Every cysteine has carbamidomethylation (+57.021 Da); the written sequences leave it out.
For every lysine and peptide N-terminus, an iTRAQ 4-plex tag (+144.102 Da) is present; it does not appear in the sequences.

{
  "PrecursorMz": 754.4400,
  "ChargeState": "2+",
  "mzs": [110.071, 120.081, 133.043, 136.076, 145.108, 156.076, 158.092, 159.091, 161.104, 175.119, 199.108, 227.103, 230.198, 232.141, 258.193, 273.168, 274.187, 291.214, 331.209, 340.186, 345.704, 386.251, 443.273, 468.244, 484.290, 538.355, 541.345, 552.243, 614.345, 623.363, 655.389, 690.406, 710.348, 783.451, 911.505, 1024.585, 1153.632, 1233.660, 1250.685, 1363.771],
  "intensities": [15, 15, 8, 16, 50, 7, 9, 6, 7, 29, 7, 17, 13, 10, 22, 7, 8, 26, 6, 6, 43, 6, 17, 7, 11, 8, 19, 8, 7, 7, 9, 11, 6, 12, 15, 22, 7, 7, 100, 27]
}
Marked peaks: 175.119 [y1 +R]; 232.141 [y2 +G]; 331.209 [y3 +V]; 541.345 [y5 +PL]; 655.389 [y6 +N]; 783.451 [y7 +Q]; 911.505 [y8 +Q]; 1024.585 [y9 +L]; 1153.632 [y10 +E]; 1250.685 [y11 +P]; 258.193 [b1 +L]; 484.290 [b3 +PE]; 158.092 [y1-NH3]; 1233.660 [y11-NH3]; 230.198 [a1]; 199.108 [internal PE-CO]; 227.103 [internal PE]; 340.186 [internal PEL]; 468.244 [internal PELQ]; 710.348 [internal PELQQN]; 145.108 [cleaved tag]
Candidates:
- LPELQQNPLVGR | confident
Modified residues: only the fixed ones | Molecular formula: C64[13C]3H114N19[15N]O19 | Calculated monoisotopic mass: 1506.8640 Da | Error: +1.0 ppm | Bonds covered: 10 of 11 | Protein match: Calcineurin subunit B type 2 (Ppp3r2, Q63811) | Position in protein: 46-57

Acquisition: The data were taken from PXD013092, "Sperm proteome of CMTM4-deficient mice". The sample material stems from Mus musculus. Sample conditions: material: sperm; itraq mix: Cmtm4 knockout and wild type. Peptides were generated by digestion with trypsin. Which instrument? Q Exactive.